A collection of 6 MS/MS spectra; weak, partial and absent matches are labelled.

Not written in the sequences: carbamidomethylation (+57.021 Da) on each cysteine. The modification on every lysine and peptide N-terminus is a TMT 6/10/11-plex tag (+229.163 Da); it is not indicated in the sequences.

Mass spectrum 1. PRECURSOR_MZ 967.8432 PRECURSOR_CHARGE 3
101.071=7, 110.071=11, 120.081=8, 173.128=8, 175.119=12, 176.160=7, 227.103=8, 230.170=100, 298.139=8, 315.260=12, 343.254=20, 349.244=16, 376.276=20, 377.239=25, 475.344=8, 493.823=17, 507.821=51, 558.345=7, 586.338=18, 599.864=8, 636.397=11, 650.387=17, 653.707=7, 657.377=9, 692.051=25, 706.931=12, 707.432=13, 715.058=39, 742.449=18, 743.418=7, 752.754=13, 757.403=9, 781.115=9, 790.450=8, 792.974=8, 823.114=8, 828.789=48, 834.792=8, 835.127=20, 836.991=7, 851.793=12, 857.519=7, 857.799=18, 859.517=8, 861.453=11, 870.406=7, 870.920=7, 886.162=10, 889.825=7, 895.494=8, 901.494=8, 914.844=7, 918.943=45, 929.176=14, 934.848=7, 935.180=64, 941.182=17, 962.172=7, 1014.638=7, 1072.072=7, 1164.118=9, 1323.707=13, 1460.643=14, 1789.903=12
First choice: LNEAKPSTIATSMRDS[+79.9663]LIDSLT (40%) / LNEAKPSTIATS[+79.9663]MRDSLIDSLT (25%) / LNEAKPSTIATSMRDSLIDS[+79.9663]LT (20%)
Positional isomers that this scan does not fully resolve.
Measured neutral mass: 2900.508 Da
Assigned peaks for the first candidate: 343.254 (b1); 586.338 (b3); 657.377 (b4); 1014.638 (b5); 507.821 (b5 2+); 599.864 (b7 2+); 650.387 (b8 2+); 706.931 (b9 2+); 742.449 (b10 2+); 792.974 (b11 2+); 1789.903 (y17-H3PO4); 315.260 (a1); 558.345 (a3); 935.180 (parent-H3PO4 3+); 962.172 (parent-NH3 3+); 230.170 (tag ion); 707.432 (b9 2+ isotope)

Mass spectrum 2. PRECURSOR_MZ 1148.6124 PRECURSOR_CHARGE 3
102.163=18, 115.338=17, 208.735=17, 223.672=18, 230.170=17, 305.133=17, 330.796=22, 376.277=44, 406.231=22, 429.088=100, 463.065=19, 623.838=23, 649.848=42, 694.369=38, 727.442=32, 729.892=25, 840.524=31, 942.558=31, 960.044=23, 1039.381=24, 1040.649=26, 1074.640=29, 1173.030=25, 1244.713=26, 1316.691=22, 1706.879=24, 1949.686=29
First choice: TGPAATTLSDTAAAESLVDSSEVTVIGFFK (60%) / another sequence or form (40%)
Measured neutral mass: 3442.815 Da
Assigned peaks: 376.277 (y1); 727.442 (y4); 840.524 (y5); 1040.649 (y7); 942.558 (b8); 1316.691 (b12); 230.170 (tag ion)

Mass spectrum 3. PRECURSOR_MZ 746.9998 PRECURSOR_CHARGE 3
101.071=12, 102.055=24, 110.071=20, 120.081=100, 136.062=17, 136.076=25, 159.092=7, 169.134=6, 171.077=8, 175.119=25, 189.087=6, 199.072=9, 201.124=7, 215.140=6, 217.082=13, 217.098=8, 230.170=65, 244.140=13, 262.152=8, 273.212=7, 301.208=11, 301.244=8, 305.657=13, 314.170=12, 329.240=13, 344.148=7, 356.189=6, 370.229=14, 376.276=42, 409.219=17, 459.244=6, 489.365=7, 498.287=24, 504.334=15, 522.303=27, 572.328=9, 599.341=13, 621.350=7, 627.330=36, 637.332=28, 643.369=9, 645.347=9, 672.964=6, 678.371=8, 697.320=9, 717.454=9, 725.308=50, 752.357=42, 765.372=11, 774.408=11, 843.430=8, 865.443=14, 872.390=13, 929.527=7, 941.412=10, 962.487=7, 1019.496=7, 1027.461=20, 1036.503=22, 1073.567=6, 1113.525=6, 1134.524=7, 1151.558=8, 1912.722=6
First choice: AS[+79.9663]QEFSEDGNLDDIFSR (99%)
Elemental formula: C89[13C]4H141N23[15N]O38P
Explained intensity: 58%
Measured neutral mass: 2237.978 Da
Assigned peaks: 175.119 (y1); 262.152 (y2); 409.219 (y3); 522.303 (y4); 637.332 (y5); 752.357 (y6); 865.443 (y7); 1036.503 (y9); 301.208 (b1); 725.308 (b4); 244.140 (y2-H2O); 370.229 (b2-H3PO4); 498.287 (b3-H3PO4); 627.330 (b4-H3PO4); 774.408 (b5-H3PO4); 273.212 (a1); 189.087 (internal-SE-CO); 199.072 (internal-SE-H2O); 217.082 (internal-SE); 344.148 (internal-LDD); 101.071 (Q immonium); 102.055 (E immonium); 120.081 (F immonium); 230.170 (tag ion)

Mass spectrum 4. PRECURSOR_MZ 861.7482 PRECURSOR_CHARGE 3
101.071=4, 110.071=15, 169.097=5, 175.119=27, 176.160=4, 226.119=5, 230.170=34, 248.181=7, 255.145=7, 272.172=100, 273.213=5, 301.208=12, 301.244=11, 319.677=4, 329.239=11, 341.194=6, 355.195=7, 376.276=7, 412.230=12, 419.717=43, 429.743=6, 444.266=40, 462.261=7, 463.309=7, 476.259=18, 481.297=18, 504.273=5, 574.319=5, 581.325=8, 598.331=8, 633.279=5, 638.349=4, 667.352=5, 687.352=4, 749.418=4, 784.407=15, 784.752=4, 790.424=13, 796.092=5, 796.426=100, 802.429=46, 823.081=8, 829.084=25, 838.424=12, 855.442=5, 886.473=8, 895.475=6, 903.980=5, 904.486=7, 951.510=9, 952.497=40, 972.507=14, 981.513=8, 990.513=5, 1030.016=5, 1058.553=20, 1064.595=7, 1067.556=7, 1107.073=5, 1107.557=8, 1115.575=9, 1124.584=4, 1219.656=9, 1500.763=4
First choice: VDHGAEIIT[+79.9663]QSPSRSSVAS[+79.9663]PR (30%) / VDHGAEIITQSPSRS[+79.9663]SVAS[+79.9663]PR (30%) / VDHGAEIITQS[+79.9663]PSRSSVAS[+79.9663]PR (20%) / VDHGAEIITQSPS[+79.9663]RSSVAS[+79.9663]PR (15%)
Positional isomers that this scan does not fully resolve.
Measured neutral mass: 2582.223 Da
Assigned peaks for the first candidate: 175.119 (y1); 272.172 (y2); 329.239 (b1); 444.266 (b2); 581.325 (b3); 638.349 (b4); 319.677 (b4 2+); 355.195 (b5 2+); 838.424 (b6); 419.717 (b6 2+); 951.510 (b7); 476.259 (b7 2+); 1064.595 (b8); 255.145 (y2-NH3); 341.194 (y3-H3PO4); 412.230 (y4-H3PO4); 598.331 (y6-H3PO4); 574.319 (b9-H3PO4 2+); 895.475 (b15-H3PO4 2+); 301.244 (a1); 829.084 (parent-H3PO4 3+); 101.071 (Q immonium); 110.071 (H immonium); 230.170 (tag ion)

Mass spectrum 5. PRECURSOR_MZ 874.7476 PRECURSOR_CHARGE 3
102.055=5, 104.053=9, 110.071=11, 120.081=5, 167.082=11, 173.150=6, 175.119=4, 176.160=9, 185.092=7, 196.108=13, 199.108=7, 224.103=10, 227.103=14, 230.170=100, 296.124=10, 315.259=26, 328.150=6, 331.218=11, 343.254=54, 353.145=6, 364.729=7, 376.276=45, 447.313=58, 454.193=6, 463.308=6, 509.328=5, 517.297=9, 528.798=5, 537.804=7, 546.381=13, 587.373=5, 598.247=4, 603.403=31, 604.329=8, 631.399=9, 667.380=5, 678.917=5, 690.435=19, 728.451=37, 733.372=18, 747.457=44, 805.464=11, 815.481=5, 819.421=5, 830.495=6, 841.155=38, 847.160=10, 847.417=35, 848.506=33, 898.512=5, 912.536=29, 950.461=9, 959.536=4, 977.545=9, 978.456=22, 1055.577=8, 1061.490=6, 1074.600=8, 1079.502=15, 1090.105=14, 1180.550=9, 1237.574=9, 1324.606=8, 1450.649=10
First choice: TWSENMTTGSGS[+79.9663]PETGSGVAK (95%)
Elemental formula: C101[13C]8H175N26[15N]2O42PS
Explained intensity: 61%
Measured neutral mass: 2621.221 Da
Assigned peaks: 376.276 (y1); 447.313 (y2); 546.381 (y3); 603.403 (y4); 690.435 (y5); 747.457 (y6); 848.506 (y7); 977.545 (y8); 1074.600 (y9); 537.804 (y9 2+); 331.218 (b1); 517.297 (b2); 604.329 (b3); 733.372 (b4); 847.417 (b5); 978.456 (b6); 1079.502 (b7); 1180.550 (b8); 1237.574 (b9); 1324.606 (b10); 830.495 (y7-H2O); 959.536 (y8-H2O); 528.798 (y9-H2O 2+); 1061.490 (b7-H2O); 1450.649 (b12-H3PO4); 819.421 (a5); 950.461 (a6); 199.108 (internal-PE-CO); 227.103 (internal-PE); 328.150 (internal-PET); 102.055 (E immonium); 104.053 (M immonium); 230.170 (tag ion)

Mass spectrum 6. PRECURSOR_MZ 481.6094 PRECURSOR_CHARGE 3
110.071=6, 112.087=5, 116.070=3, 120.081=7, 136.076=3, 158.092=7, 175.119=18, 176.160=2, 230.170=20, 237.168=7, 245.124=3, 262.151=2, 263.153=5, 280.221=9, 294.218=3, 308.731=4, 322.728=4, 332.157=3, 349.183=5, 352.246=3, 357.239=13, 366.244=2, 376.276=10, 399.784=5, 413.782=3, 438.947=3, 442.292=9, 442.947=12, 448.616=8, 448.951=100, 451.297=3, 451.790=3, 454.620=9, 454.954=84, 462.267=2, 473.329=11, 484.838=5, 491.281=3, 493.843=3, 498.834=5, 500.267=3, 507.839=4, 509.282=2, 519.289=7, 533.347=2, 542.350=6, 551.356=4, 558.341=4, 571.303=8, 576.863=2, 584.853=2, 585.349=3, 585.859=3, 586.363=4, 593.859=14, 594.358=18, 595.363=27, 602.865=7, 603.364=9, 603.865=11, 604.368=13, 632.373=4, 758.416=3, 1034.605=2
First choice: KGS[+79.9663]LGISSR (99%)
Elemental formula: C53[13C]8H110N15[15N]2O20P
Explained intensity: 39%
Measured neutral mass: 1441.806 Da
Assigned peaks: 175.119 (y1); 262.151 (y2); 349.183 (y3); 462.267 (y4); 519.289 (y5); 632.373 (y6); 294.218 (b1 2+); 322.728 (b2 2+); 491.281 (b5 2+); 158.092 (y1-NH3); 245.124 (y2-NH3); 332.157 (y3-NH3); 758.416 (y8-H3PO4); 357.239 (b3-H3PO4 2+); 413.782 (b4-H3PO4 2+); 442.292 (b5-H3PO4 2+); 498.834 (b6-H3PO4 2+); 542.350 (b7-H3PO4 2+); 448.951 (parent-H3PO4 3+); 112.087 (R-NH3 immonium); 230.170 (tag ion)

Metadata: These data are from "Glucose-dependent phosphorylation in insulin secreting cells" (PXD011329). Organism: Rattus norvegicus. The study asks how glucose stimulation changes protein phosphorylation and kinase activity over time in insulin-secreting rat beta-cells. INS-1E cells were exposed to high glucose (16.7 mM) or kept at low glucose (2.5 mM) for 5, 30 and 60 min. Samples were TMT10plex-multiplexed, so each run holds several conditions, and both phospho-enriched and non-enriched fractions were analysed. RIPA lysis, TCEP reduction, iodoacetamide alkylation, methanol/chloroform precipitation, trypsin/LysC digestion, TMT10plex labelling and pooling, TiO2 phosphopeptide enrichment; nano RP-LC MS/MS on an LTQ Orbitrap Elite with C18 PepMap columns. Digest: trypsin. The instrument was LTQ Orbitrap Elite.